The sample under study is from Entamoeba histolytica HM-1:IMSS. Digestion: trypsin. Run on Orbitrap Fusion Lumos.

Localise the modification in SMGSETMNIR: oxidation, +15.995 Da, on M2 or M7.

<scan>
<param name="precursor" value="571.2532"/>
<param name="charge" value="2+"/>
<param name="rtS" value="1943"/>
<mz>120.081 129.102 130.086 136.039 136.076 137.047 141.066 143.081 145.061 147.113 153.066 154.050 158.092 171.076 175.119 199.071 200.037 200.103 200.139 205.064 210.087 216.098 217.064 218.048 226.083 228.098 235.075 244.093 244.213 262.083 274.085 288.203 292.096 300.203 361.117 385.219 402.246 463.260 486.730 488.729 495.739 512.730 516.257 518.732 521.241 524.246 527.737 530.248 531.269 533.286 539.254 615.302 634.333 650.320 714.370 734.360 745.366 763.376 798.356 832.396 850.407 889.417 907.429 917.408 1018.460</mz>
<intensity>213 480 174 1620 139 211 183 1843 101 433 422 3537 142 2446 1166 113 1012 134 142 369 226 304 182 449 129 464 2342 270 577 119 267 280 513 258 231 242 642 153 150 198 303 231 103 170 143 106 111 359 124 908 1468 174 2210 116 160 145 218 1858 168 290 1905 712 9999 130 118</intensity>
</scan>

The assignment to M2 agrees with b2 at 235.075, y5 at 634.333 and y8 at 907.429, while the assignment to M7 does not. The location is M2: SM[+15.9949]GSETMNIR.

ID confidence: high, 99%
Ions assigned: 145.061 internal-GS, 158.092 y1-NH3, 171.076 b2-CH4SO, 175.119 y1, 205.064 internal-M[+15.9949]G, 217.064 b2-H2O, 228.098 b3-CH4SO, 235.075 b2, 274.085 b3-H2O, 288.203 y2, 292.096 b3, 361.117 b4-H2O, 385.219 y3-NH3, 402.246 y3, 495.739 y9-CH4SO(2+), 516.257 y4-NH3, 518.732 y9-H2O(2+), 527.737 y9(2+), 533.286 y4, 539.254 precursor-CH4SO(2+), 634.333 y5, 745.366 y6-H2O, 763.376 y6, 832.396 y7-H2O, 850.407 y7, 889.417 y8-H2O, 907.429 y8